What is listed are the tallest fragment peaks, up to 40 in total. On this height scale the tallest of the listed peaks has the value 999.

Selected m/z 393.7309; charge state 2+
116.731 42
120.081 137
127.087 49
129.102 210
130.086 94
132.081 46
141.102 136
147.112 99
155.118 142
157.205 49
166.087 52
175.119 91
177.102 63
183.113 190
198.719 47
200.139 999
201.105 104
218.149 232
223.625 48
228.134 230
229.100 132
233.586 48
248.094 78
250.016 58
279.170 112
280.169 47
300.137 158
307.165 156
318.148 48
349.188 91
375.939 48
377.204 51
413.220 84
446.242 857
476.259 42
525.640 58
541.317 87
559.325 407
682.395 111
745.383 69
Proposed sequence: NILPMAK
Conf.: near certain
Modifications: none; Formula: C35H63N9O9S; Theoretical neutral mass: 785.4469 Da; Precursor error: +0.4 ppm; Share of listed intensity explained: 65%; Cleavages seen: 5 of 6; Neutral mass: 785.447 Da
Ion assignments: {"147.112": "y1", "218.149": "y2", "349.188": "y3", "446.242": "y4", "223.625": "y4^2", "559.325": "y5", "280.169": "y5^2", "228.134": "b2", "129.102": "y1-18", "130.086": "y1-17", "200.139": "a2", "201.105": "int(PM-28)", "229.100": "int(PM)", "300.137": "int(PMA)", "413.220": "int(LPMA)"}

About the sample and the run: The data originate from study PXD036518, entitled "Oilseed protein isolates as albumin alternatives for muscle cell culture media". Conditions of this sample: organism: Brassica napus; material: rapeseed protein isolate; extract: alkaline extraction, acid precipitation, soluble at pH 7.2, ultrafiltration 3 kDa. Protease used: trypsin. The mass spectrometer used was Orbitrap Exploris 480, with HCD as the fragmentation method.